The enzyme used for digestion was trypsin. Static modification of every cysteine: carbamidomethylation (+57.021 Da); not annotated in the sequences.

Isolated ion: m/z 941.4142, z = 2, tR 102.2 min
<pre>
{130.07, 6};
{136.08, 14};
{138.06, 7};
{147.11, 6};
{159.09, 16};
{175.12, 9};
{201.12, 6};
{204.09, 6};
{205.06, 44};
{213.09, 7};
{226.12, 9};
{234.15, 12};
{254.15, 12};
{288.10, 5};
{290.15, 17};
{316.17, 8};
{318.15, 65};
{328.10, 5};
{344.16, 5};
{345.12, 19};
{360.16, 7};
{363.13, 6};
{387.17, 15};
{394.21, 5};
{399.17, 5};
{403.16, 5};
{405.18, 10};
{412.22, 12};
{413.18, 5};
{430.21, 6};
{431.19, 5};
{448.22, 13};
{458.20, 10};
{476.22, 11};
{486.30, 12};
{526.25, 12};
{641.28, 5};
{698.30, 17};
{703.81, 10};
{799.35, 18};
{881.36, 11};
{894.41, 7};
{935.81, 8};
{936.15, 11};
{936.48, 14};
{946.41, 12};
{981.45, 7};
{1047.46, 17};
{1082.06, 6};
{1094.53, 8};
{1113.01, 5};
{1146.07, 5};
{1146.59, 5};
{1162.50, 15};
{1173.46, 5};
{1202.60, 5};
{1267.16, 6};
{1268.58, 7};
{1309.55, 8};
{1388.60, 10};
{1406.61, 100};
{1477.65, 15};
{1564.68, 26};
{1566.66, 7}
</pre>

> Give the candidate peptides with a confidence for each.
{"M[+15.9949]GLSAPFDTFTGDYESK": "99%"}

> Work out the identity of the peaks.
147.11 y1 | 234.15 y2 | 526.25 y4 | 641.28 y5 | 698.30 y6 | 799.35 y7 | 946.41 y8 | 1047.46 y9 | 1162.50 y10 | 1309.55 y11 | 1406.61 y12 | 703.81 y12++ | 1477.65 y13 | 1564.68 y14 | 205.06 b2 | 318.15 b3 | 405.18 b4 | 476.22 b5 | 1388.60 y12-H2O | 254.15 b3-CH4SO | 387.17 b4-H2O | 412.22 b5-CH4SO | 458.20 b5-H2O | 290.15 a3 | 448.22 a5 | 201.12 internal LS | 360.16 internal PFD | 431.19 internal APFD | 136.08 imm(Y)

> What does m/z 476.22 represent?
The ion b5 accounts for m/z 476.22: the first 5 residues (MGLSA), charge 1+.

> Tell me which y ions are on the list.
y1, y2, y4, y5, y6, y7, y8, y9, y10, y11, y12, y13 and y14.

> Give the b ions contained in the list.
b2, b3, b4 and b5.